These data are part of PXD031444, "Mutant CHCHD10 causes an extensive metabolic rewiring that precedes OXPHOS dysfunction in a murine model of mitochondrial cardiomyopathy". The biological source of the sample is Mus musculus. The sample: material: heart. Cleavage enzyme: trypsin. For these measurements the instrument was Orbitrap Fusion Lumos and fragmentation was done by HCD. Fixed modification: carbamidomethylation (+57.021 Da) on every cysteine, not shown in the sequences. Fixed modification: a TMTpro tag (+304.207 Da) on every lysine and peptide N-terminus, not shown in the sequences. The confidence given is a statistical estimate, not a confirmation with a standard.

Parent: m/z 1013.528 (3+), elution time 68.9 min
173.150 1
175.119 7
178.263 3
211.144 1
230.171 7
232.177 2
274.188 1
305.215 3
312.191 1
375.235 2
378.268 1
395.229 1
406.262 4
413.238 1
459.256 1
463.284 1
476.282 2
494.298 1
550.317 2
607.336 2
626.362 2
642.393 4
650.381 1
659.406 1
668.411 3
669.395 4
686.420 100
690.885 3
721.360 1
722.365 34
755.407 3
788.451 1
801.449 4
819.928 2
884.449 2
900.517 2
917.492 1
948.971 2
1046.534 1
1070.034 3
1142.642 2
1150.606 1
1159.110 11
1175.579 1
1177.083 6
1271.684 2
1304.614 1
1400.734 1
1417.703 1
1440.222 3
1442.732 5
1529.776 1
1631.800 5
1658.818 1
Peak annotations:
* 175.119 = y1
* 274.188 = y2
* 375.235 = y3
* 476.282 = y4
* 686.420 = y6
* 801.449 = y7
* 900.517 = y8
* 1142.642 = y10
* 1271.684 = y11
* 1400.734 = y12
* 1529.776 = y13
* 1658.818 = y14
* 1159.110 = y17 2+
* 406.262 = b1
* 463.284 = b2
* 550.317 = b3
* 607.336 = b4
* 722.365 = b5
* 626.362 = b7 2+
* 690.885 = b8 2+
* 755.407 = b9 2+
* 819.928 = b10 2+
* 884.449 = b11 2+
* 948.971 = b12 2+
* 1070.034 = b14 2+
* 1177.083 = b16 2+
* 459.256 = y4-NH3
* 668.411 = y6-H2O
* 669.395 = y6-NH3
* 1150.606 = y17-NH3 2+
* 378.268 = a1
* 211.144 = int(PL)
* 312.191 = int(PLT)
* 413.238 = int(PLTT)
* 659.406 = int(PKE)
* 788.451 = int(PKEE)
* 917.492 = int(PKEEE)
* 1046.534 = int(PKEEEE)
* 305.215 = tag ion
Assignment: TGSGDPKEEEEEELVDPLTTVR
ID confidence: 0.99
Molecular formula: C117[13C]14H214N28[15N]4O49
Share of listed intensity explained: 86%
Cleavages seen: 18 of 21
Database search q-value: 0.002
Protein's organism: Mus musculus
Neutral mass: 3037.562 Da
Peptide ends: one end was not made by the enzyme
Order not fixed by the main ion series: P6-K7, E13-L14, P17-L18